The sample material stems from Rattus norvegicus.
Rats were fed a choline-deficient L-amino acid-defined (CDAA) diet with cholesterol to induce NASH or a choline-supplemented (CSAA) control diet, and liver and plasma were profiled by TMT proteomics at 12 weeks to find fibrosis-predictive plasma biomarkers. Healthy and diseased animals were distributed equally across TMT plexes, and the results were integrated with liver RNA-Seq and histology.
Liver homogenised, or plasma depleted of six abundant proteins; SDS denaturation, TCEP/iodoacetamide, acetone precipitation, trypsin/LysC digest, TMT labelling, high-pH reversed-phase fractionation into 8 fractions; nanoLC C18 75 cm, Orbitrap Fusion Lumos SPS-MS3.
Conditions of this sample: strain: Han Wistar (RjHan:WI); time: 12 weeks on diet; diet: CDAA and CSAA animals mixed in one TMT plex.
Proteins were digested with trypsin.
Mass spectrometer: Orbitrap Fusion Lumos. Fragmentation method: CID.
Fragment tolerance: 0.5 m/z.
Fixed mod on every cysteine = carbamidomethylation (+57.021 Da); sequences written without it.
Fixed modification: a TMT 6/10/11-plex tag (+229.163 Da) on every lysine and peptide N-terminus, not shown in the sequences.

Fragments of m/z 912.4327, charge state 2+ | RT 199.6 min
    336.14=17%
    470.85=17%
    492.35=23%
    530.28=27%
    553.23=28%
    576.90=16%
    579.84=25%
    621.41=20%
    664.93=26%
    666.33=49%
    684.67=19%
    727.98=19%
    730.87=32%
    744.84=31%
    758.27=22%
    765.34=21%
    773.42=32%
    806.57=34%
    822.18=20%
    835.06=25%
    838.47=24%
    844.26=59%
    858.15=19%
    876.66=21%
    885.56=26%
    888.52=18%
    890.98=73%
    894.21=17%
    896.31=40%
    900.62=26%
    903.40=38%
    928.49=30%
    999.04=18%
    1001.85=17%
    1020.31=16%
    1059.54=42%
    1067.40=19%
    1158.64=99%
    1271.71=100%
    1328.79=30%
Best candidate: FDEHGIMVLGCGPY, 99%
PTMs: only the fixed ones
Calculated monoisotopic mass: 1822.8585 Da
Precursor error: -4.2 ppm
Share of listed intensity explained: 58%
Cleavages seen: 11 of 13
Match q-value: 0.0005
Measured neutral mass: 1822.851 Da
Peptide ends: one end was not made by the enzyme
Fragment ions:
    336.14=17% = y_3
    470.85=17% = ?
    492.35=23% = b_2
    530.28=27% = b_7²⁺
    553.23=28% = y_5
    576.90=16% = ?
    579.84=25% = b_8²⁺
    621.41=20% = b_3
    664.93=26% = b_10²⁺
    666.33=49% = y_6
    684.67=19% = ?
    727.98=19% = ?
    730.87=32% = ?
    744.84=31% = b_11²⁺
    758.27=22% = b_4
    765.34=21% = y_7
    773.42=32% = b_12²⁺
    806.57=34% = ?
    822.18=20% = b_13²⁺
    835.06=25% = ?
    838.47=24% = ?
    844.26=59% = ?
    858.15=19% = ?
    876.66=21% = ?
    885.56=26% = ?
    888.52=18% = ?
    890.98=73% = ?
    894.21=17% = ?
    896.31=40% = y_8
    900.62=26% = ?
    903.40=38% = precursor-H2O²⁺
    928.49=30% = b_6
    999.04=18% = ?
    1001.85=17% = ?
    1020.31=16% = ?
    1059.54=42% = b_7
    1067.40=19% = ?
    1158.64=99% = b_8
    1271.71=100% = b_9
    1328.79=30% = b_10